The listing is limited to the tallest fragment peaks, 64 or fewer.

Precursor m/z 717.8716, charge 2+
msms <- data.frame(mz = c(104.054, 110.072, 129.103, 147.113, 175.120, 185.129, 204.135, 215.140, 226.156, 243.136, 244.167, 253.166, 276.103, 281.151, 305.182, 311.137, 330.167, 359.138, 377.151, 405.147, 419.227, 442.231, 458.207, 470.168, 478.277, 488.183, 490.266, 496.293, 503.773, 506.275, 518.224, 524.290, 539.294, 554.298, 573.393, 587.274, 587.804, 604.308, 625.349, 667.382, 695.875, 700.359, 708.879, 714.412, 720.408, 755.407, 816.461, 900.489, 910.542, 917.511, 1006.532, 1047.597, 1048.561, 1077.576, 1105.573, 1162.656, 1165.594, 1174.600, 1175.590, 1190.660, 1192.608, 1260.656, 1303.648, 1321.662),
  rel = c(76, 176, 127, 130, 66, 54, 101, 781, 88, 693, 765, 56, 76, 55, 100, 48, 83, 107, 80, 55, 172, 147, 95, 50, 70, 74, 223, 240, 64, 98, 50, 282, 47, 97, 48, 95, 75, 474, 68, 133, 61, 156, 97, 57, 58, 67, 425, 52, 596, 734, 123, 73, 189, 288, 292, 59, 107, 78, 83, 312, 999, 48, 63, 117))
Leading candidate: IESGMTVLNANTGK
Probability correct: 99%
Other candidates: -
Molecular formula: C59H103N17O22S | Intensity explained: 53% | Backbone bonds with an ion: 11 of 13 | Observed mass: 1433.729 Da | Residues the ladder does not order: I1-E2, V7-L8
Fragment matches:
147.113: y1
204.135: y2
305.182: y3
419.227: y4
490.266: y5
604.308: y6
816.461: y8
917.511: y9
1048.561: y10
1105.573: y11
1192.608: y12
243.136: b2
330.167: b3
129.103: y1-18
900.489: y9-17
1174.600: y12-18
587.804: y12-18^2+
1303.648: y13-18
215.140: a2
276.103: int SGM
377.151: int SGMT
405.147: int ESGM
104.054: M immonium

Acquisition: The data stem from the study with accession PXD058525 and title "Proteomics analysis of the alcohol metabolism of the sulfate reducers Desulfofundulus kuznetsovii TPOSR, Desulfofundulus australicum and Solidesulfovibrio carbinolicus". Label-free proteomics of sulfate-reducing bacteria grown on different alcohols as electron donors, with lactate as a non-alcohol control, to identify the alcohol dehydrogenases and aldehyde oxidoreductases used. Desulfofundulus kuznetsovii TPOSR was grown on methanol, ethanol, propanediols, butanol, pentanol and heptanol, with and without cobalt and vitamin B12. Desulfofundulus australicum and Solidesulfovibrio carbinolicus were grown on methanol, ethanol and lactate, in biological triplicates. Recorded for this sample: material: cells; genotype: wild type; treatment: electron donor: methanol; dose: 20 mM; medium: sulfate basal medium with cobalt and vitamin B12; time: mid-exponential phase. The peptides come from proteins digested with trypsin. For these measurements the instrument was Orbitrap Exploris 480 and fragmentation was done by HCD.